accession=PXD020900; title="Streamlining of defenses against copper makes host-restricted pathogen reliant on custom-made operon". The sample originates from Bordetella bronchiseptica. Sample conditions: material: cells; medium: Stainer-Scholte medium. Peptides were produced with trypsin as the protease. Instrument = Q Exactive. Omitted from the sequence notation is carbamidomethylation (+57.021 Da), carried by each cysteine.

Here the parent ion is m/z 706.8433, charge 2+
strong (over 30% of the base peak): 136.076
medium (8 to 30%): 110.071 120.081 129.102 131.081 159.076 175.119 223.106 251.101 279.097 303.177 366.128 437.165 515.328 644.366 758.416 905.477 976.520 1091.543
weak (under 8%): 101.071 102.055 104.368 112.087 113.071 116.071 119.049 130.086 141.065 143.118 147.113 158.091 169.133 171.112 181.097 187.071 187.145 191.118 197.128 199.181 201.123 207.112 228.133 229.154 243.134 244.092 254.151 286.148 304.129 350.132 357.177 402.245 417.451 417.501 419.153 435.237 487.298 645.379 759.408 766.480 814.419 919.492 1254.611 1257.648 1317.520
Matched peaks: [(101.071, "immonium Q"), (102.055, "immonium E"), (112.087, "immonium R-NH3"), (120.081, "immonium F"), (131.081, "a2"), (136.076, "immonium Y"), (141.065, "b2-H2O"), (158.091, "y1-NH3"), (159.076, "b2"), (175.119, "y1"), (187.071, "int. DA"), (223.106, "int. SY-CO"), (228.133, "int. VQ"), (243.134, "int. EL"), (244.092, "int. NE"), (251.101, "int. SY"), (279.097, "int. YD"), (286.148, "y2-NH3"), (303.177, "y2"), (304.129, "b3-H2O"), (350.132, "int. YDA"), (357.177, "int. NEL"), (366.128, "int. SYD"), (402.245, "y3"), (419.153, "b4-H2O"), (437.165, "b4"), (515.328, "y4"), (644.366, "y5"), (758.416, "y6"), (905.477, "y7"), (976.520, "y8"), (1091.543, "y9"), (1254.611, "y10")]
Peptide matches: {"ASYDAFNELVQR": "99%"}
Calculated monoisotopic mass: 1411.6732 Da | Backbone bonds with an ion: 10 of 11 | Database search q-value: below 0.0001 | Protein: Outer membrane protein assembly factor BamD (bamD, A0ABR4REN8) | Taxon: Bordetella bronchiseptica | Precursor neutral mass: 1411.672 Da | Residues whose order the peaks leave open: A1-S2